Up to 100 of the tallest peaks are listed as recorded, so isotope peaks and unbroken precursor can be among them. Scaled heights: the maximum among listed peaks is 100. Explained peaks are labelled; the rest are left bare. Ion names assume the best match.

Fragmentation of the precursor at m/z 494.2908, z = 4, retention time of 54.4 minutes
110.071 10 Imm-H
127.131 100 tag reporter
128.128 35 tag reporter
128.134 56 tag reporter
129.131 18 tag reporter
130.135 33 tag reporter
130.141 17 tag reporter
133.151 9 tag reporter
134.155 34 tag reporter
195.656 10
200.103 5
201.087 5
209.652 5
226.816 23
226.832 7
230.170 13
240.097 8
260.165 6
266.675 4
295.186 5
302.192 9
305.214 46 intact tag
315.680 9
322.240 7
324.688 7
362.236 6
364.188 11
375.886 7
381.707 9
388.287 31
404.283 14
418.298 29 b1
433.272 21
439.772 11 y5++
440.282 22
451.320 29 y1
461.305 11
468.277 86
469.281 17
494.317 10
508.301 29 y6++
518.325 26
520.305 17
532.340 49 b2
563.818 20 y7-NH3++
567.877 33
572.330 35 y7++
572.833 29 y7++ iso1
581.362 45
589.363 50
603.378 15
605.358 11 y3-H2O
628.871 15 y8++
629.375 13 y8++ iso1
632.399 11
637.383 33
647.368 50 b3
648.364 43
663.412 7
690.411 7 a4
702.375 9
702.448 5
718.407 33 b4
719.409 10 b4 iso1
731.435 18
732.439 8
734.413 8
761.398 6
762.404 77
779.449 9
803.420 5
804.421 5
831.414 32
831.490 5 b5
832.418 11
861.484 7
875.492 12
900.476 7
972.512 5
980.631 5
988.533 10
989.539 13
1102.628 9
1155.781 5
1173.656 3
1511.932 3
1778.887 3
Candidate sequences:
  (+304.21)-INDAIQHVRDGK(+304.21), 0.99
Molecular formula: C73[13C]14H146N22[15N]4O25
Calculated mass: 1973.1304 Da
Share of listed intensity explained: 44%
Backbone bonds with an ion: 8 of 11
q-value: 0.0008
Precursor neutral mass: 1973.134 Da

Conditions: The protease here was trypsin. Spectrometer: Orbitrap Fusion Lumos.